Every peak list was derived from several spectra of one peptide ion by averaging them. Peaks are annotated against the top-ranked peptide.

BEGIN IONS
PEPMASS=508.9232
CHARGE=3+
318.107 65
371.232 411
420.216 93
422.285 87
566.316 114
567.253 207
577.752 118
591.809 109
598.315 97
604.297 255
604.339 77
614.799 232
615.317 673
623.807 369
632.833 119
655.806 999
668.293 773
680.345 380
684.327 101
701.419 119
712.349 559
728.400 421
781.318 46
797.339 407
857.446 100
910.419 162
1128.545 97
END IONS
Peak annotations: {"420.216": "y3+", "567.253": "y4+", "668.293": "y5+", "797.339": "y6+", "910.419": "y7+", "577.752": "y9++", "655.806": "y10++", "712.349": "y11++", "371.232": "b3+", "615.317": "b5+", "728.400": "b6+", "857.446": "b7+", "604.297": "y5-CH4SO+", "623.807": "y10-CH4SO++", "680.345": "y11-CH4SO++", "1128.545": "b10-CH4SO+"}
Candidate sequences: {"TLRPM(+15.99)LETM(+15.99)SWK": "probable", "TLRPM(+15.99)LETMSW(+15.99)K": "unlikely"}
Positional isomers that this scan does not fully resolve.
Modifications: oxidation on M5 and oxidation on M9
Elemental formula: C66H109N17O20S2
Theoretical neutral mass: 1523.7476 Da
Share of listed intensity explained: 84%
Backbone bonds with an ion: 8 of 11

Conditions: The sample was sourced from Zea mays. Note that fragmentation was by CID.